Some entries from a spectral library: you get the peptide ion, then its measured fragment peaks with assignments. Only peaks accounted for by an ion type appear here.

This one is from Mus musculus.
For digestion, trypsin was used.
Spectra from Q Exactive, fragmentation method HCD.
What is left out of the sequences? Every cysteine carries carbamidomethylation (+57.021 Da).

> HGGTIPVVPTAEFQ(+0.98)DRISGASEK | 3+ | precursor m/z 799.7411
169.1339	8	internal-PV-CO
195.0880	40	b2
197.1287	25	internal-PV
234.0989	6	b3-H2O
246.1276	7	y5^2
252.1113	6	b3
282.1502	10	b6^2
296.1975	14	internal-PVV
335.1461	16	b4-H2O
353.1570	23	b4
363.1880	7	y3
399.1888	5	internal-PTAE
424.2356	11	y8^2
438.2467	15	a5
448.2304	35	b5-H2O
466.2413	63	b5
578.2793	6	y6
619.8059	6	y11^2
662.3619	24	b7
743.4229	6	b8-H2O
761.4321	27	b8
793.7387	33	p-H2O^3
818.8974	66	y15^2
868.4307	17	y16^2
957.4877	6	y18-H2O^2
966.4903	100	y18^2
1023.0344	9	y19^2
1073.5198	10	y10-H2O
1091.5305	5	y10
1102.0668	10	y21^2
1126.0576	7	b22^2
1130.5792	16	y22^2
1238.5981	7	y11
1367.6486	8	y12
1636.7864	55	y15
1931.9803	6	y18
Assignment confidence: 98%

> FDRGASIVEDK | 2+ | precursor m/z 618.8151
86.0972	13	immonium L/I
101.1082	4	immonium K
102.0559	7	immonium E
120.0810	13	immonium F
129.1028	82	y1-H2O
130.0868	42	y1-NH3
147.1131	75	y1
229.1192	3	internal-VE
244.1306	14	y2-H2O
262.1400	100	y2
344.1477	3	internal-VED
365.1924	3	b7-H2O^2
373.1722	35	y3-H2O
391.1823	27	y3
419.2031	3	b3
487.7677	35	y9^2
490.2540	18	y4
545.7618	3	b10^2
609.8122	17	p-H2O^2
610.3041	8	p-NH3^2
634.2947	11	b6
719.3885	14	a7
747.3797	45	b7
818.4480	25	a8
846.4487	51	b8
975.4925	66	b9
1090.5172	45	b10
Assignment confidence: 99%

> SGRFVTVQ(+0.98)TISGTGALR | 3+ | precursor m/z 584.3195
175.1194	23	y1
416.2629	11	y4
480.2523	14	b9-H2O^2
489.2574	4	b9^2
517.3102	9	y5
547.2974	4	b5
574.3321	41	y6
630.3383	8	b6-H2O
643.3516	11	y7-H2O
648.3512	16	b6
661.3645	100	y7
747.4194	19	b7
774.4449	12	y8
875.4925	10	y9
876.4625	31	b8
959.4971	31	b9-H2O
977.5054	29	b9
Assignment confidence: 99%

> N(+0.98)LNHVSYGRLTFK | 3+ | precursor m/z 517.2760
110.0719	56	immonium H
120.0814	93	immonium F
129.1027	100	y1-H2O
130.0867	58	y1-NH3
136.0761	35	immonium Y
147.1132	71	y1
201.1240	92	a2
209.1405	12	internal-HV-CO
229.1190	20	b2
237.1353	17	internal-HV
252.1102	25	internal-NH
294.1821	6	y2
441.2422	13	y11^3
480.2220	17	b4
486.2720	23	y8^2
511.6036	33	p-NH3^3
535.8061	24	y9^2
579.2952	13	b5
604.3328	31	y10^2
619.8175	10	b11-H2O^2
620.3251	12	b11-H2O^2+i
628.8253	17	b11^2
652.8463	12	y11-NH3^2
661.3557	44	y11^2
702.3629	11	b12^2
721.4380	11	y6
971.5403	26	y8
1070.6122	14	y9
Assignment confidence: 98%